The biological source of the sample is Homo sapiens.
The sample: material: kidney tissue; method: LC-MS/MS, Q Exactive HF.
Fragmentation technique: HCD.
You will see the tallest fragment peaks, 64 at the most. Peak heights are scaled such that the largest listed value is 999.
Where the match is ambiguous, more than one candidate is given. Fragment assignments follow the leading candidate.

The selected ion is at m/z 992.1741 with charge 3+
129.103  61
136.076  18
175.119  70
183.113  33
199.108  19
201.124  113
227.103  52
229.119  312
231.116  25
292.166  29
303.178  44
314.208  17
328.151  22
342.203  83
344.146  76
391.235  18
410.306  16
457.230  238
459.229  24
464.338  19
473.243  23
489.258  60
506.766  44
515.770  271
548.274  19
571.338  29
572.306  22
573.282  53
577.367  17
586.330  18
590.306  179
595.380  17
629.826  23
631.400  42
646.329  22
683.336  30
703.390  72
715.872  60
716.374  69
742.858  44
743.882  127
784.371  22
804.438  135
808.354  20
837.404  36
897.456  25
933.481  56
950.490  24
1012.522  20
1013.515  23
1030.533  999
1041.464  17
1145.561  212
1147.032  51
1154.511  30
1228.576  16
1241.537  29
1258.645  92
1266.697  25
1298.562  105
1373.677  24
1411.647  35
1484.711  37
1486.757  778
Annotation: 175.119: y(1) +R | 303.178: y(2) +Q | 489.258: y(3) +W | 590.306: y(4) +T | 703.390: y(5) +I | 804.438: y(6) +T | 933.481: y(7) +E | 1030.533: y(8) +P | 515.770: y(8)^2 | 1145.561: y(9) +D | 573.282: y(9)^2 | 1258.645: y(10) +I | 629.826: y(10)^2 | 1373.677: y(11) +D | 1486.757: y(12) +L | 743.882: y(12)^2 | 1012.522: y(8)-18 | 1013.515: y(8)-17 | 506.766: y(8)-18^2 | 199.108: int(PE-28) | 201.124: int(LD-28) | 227.103: int(PE) | 229.119: int(LD) | 328.151: int(PET) | 342.203: int(LDI) | 344.146: int(DID) | 457.230: int(LDID)
Rank 1: [+42.0106]-TLTDEEINRFARLDIDPETITWQR
P(correct): 90%
Other contenders: -
Modifications: acetylation on the N-terminus; Chemical formula: C130H204N36O44; Monoisotopic mass: 2973.4832 Da; Source protein: C-1-tetrahydrofolate synthase, cytoplasmic (MTHFD1, P11586); Species: Homo sapiens; Precursor neutral mass: 2973.500 Da; Residues whose order the peaks leave open: T1-R12